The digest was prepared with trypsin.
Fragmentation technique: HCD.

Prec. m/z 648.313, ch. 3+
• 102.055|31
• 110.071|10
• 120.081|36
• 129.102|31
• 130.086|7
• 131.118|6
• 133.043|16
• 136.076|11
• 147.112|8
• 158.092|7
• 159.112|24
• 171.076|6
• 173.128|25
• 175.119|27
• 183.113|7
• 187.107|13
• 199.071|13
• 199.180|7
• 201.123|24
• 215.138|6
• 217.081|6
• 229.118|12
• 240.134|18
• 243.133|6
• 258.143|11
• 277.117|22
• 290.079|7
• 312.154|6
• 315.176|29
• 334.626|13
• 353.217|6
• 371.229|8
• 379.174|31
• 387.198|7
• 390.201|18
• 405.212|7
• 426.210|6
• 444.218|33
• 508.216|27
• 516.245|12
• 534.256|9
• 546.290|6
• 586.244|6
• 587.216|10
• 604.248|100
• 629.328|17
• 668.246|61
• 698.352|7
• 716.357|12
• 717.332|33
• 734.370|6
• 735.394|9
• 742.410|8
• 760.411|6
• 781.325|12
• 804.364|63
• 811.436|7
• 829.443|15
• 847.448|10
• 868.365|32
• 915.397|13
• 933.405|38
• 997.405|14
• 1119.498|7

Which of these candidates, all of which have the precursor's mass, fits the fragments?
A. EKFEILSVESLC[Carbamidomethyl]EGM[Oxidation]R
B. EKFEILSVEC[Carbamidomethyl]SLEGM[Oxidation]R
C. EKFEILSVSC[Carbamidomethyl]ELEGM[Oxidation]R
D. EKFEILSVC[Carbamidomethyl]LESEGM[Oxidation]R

Option A. Matches among the b and y ions: 13 for A, 10 for B, 9 for C and 9 for D.

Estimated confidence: very high
What each peak is: {"102.055": "a1", "120.081": "imm F", "133.043": "imm C(cam)", "158.092": "y1-NH3", "175.119": "y1", "240.134": "b2-H2O", "258.143": "b2", "315.176": "y3-CH4SO", "334.626": "y5++", "379.174": "y3", "387.198": "b3-H2O", "390.201": "FEI internal", "405.212": "b3", "444.218": "y4-CH4SO", "508.216": "y4", "516.245": "b4-H2O", "534.256": "b4", "604.248": "y5-CH4SO", "629.328": "b5-H2O", "668.246": "y5", "717.332": "y6-CH4SO", "742.410": "b6-H2O", "760.411": "b6", "781.325": "y6", "804.364": "y7-CH4SO", "829.443": "b7-H2O", "847.448": "b7", "868.365": "y7", "933.405": "y8-CH4SO", "997.405": "y8", "1119.498": "y10-CH4SO"}